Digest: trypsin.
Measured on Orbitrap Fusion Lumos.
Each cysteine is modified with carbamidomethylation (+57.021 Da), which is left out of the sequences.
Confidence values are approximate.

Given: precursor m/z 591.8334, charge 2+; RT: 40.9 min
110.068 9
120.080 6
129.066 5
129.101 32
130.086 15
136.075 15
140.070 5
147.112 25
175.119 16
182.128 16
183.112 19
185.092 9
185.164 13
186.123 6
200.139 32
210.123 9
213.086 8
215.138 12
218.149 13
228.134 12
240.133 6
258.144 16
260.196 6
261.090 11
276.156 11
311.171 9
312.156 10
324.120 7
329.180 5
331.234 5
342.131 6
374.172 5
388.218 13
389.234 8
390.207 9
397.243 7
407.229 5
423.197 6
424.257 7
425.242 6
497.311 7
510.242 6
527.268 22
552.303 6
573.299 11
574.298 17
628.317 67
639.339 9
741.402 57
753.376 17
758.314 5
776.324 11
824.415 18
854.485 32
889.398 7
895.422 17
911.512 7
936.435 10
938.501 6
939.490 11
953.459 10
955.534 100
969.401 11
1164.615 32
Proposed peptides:
* QVTLLTHTNR - 99%
Molecular formula: C50H87N17O16
Theoretical neutral mass: 1181.6517 Da
Share of listed intensity explained: 46%
Identified fragments: 175.12 -> y1, 390.21 -> y3, 527.27 -> y4, 628.32 -> y5, 741.40 -> y6, 854.49 -> y7, 955.53 -> y8, 228.13 -> b2, 329.18 -> b3, 510.24 -> y4-NH3, 938.50 -> y8-NH3, 210.12 -> b2-H2O, 311.17 -> b3-H2O, 312.16 -> b3-NH3, 424.26 -> b4-H2O, 425.24 -> b4-NH3, 200.14 -> a2, 215.14 -> TL internal, 110.07 -> imm H